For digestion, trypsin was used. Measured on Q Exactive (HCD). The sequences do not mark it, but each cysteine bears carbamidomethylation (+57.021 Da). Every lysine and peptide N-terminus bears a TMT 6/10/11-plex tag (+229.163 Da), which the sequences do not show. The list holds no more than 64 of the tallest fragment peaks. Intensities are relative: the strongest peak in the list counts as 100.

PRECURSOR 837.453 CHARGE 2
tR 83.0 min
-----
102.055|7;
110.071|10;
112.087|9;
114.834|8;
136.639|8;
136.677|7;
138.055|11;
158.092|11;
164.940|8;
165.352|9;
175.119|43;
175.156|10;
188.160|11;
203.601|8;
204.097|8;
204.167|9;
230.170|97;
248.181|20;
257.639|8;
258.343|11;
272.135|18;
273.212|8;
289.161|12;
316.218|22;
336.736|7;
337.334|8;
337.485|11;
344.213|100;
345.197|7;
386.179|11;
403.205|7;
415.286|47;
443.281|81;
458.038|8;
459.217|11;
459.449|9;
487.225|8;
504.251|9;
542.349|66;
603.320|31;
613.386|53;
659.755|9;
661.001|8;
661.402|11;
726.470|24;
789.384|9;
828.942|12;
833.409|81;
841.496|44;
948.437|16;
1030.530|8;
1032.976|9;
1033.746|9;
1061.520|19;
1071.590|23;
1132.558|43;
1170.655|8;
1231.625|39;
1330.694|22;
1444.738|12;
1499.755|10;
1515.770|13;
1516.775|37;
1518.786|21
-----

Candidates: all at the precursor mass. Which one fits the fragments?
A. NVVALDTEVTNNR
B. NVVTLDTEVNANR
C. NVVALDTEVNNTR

A, sequence NVVALDTEVTNNR.

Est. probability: 0.99
Ions assigned: 102.055 = immonium E, 112.087 = immonium R-NH3, 158.092 = y1-NH3, 175.119 = y1, 230.170 = cleaved tag, 272.135 = y2-NH3, 289.161 = y2, 316.218 = a1, 344.213 = b1, 386.179 = y3-NH3, 403.205 = y3, 415.286 = a2, 443.281 = b2, 487.225 = y4-NH3, 504.251 = y4, 542.349 = b3, 603.320 = y5, 613.386 = b4, 726.470 = b5, 828.942 = precursor-NH3++, 833.409 = y7, 841.496 = b6, 948.437 = y8, 1061.520 = y9, 1071.590 = b8, 1132.558 = y10, 1170.655 = b9, 1231.625 = y11, 1330.694 = y12